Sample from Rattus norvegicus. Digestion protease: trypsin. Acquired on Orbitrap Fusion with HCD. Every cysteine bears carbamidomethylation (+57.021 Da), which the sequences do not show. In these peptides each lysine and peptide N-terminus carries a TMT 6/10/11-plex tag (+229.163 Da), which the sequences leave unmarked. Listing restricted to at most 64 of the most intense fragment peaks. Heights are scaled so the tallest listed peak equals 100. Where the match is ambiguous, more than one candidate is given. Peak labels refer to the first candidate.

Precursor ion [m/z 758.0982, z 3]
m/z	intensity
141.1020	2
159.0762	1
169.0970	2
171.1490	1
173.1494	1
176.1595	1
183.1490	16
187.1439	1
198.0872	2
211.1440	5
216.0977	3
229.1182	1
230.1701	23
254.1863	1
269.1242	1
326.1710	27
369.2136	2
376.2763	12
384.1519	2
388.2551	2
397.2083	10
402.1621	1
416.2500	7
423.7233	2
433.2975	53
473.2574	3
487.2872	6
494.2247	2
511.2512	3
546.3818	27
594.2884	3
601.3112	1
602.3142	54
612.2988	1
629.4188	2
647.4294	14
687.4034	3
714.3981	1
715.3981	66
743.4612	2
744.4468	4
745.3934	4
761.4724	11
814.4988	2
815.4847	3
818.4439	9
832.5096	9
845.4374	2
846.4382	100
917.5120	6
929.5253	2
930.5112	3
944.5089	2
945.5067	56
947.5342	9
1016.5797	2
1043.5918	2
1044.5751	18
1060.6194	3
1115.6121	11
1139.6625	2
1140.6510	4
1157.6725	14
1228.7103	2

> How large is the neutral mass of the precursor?
It is 2271.273 Da, since (m/z − 1.00728) × 3 gives that value.

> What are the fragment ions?
141.10 AP-CO internal, 169.10 AP internal, 183.15 PL-CO internal, 198.09 NT-H2O internal, 211.14 PL internal, 216.10 NT internal, 229.12 DL internal, 230.17 cleaved tag, 326.17 PLD internal, 376.28 y1, 388.26 a1, 397.21 APLD internal, 402.16 DANT internal, 416.25 b1, 433.30 y2, 487.29 b2, 511.25 PLDAN internal, 546.38 y3, 602.31 b3, 612.30 PLDANT internal, 629.42 y4-H2O, 647.43 y4, 687.40 a4, 715.40 b4, 743.46 y5-H2O, 744.45 y5-NH3, 761.47 y5, 814.50 y6-H2O, 815.48 y6-NH3, 818.44 a5, 832.51 y6, 846.44 b5, 917.51 a6, 929.53 y7-H2O, 930.51 y7-NH3, 945.51 b6, 947.53 y7, 1016.58 a7, 1043.59 y8-NH3, 1044.58 b7, 1060.62 y8, 1115.61 b8, 1139.66 y9-H2O, 1140.65 y9-NH3, 1157.67 y9, 1228.71 y10

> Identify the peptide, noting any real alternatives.
WADLMVVAPLDANTLGK, high